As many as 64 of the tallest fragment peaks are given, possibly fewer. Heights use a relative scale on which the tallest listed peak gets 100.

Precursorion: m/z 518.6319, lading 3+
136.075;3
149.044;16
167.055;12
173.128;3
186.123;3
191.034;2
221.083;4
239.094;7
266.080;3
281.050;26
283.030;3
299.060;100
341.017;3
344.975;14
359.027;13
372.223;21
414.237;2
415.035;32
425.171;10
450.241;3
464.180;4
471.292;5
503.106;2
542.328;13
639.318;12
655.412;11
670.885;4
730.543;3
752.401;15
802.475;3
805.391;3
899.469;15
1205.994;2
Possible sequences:
  NVRPGDLFLAVPGAK (confident, 99%)
Mods: none
Chemical formula: C71H116N20O19
Calculated monoisotopic mass: 1552.8726 Da
Precursor mass error: +0.8 ppm
Cleavages seen: 7 of 14
Explained peaks: 372.22 [y4+], 471.29 [y5+], 542.33 [y6+], 655.41 [y7+], 802.48 [y8+], 670.89 [y13++], 639.32 [b6+], 752.40 [b7+], 899.47 [b8+], 450.24 [b8++], 186.12 [a2+]

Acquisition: Proteins were subjected to digestion with trypsin. Setup: Orbitrap Fusion Lumos, HCD.